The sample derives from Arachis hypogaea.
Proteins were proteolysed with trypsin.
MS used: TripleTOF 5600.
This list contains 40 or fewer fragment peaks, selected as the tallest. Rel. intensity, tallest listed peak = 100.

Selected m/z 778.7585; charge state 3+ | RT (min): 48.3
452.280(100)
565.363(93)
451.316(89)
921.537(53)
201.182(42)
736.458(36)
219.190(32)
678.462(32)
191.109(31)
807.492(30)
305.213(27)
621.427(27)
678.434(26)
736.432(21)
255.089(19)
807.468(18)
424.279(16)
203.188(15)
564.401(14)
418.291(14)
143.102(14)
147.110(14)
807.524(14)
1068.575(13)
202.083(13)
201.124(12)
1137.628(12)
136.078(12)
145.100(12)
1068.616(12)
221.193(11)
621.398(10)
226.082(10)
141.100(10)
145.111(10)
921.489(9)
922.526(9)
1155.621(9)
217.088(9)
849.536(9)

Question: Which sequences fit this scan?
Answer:
1) [iTRAQ8plex]-FILENFSENSLDGLK[iTRAQ8plex] 0.99

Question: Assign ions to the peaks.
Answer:
ion	m/z
int(SL)	201.12
int(NS)	202.08
whole tag	305.21
a1	424.28
y1	451.32
b1	452.28
y2	564.40
b2	565.36
y3	621.43
b3	678.46
y4	736.46
b4	807.49
y5	849.54
b5	921.54
b6	1068.62
b7-H2O	1137.63
b7	1155.62

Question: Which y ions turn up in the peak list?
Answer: y1, y2, y3, y4 and y5.